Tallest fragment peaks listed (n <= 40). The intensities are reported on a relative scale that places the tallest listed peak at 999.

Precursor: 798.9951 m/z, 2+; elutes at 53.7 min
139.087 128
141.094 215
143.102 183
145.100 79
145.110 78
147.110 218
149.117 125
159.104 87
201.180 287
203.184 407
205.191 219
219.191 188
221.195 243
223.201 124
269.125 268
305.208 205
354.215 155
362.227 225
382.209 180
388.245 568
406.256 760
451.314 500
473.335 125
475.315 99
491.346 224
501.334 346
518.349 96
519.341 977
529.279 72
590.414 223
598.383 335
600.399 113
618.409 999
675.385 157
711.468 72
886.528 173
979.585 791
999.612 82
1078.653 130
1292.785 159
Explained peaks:
ion	m/z
y1 +K[iTRAQ8plex]	451.314
y2 +F	598.383
y3 +I	711.468
y6 +PGN	979.585
y7 +V	1078.653
b1 +[iTRAQ8plex]-T	406.256
b2 +I	519.341
b3 +V	618.409
b6 +PGN	886.528
b7 +I	999.612
b2-H2O	501.334
b3-H2O	600.399
a2	491.346
a3	590.414
int. PGN	269.125
int. PGNI	382.209
Shortlist:
1. [iTRAQ8plex]-TIVPGNIFK[iTRAQ8plex] | confident
Elemental formula: C61[13C]14H125N17[15N]2O18
Monoisotopic mass: 1595.9860 Da
Precursor mass error: -6.5 ppm
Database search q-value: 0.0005
Neutral mass: 1595.976 Da
Stretches of unproven order: P4-N6

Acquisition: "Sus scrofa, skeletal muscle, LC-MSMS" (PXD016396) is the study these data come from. Biological source: Sus scrofa domesticus. Conditions of this sample: run type: fraction series; strain: Duroc x Landrace x Large White crossbred; material: longissimus dorsi skeletal muscle; multiplexed diets: control (1.31% lysine), lysine deficiency (0.83% lysine), lysine rescue, pooled reference; fraction: 10. The protease used was trypsin. Instrument = Orbitrap Fusion; fragmentation = HCD.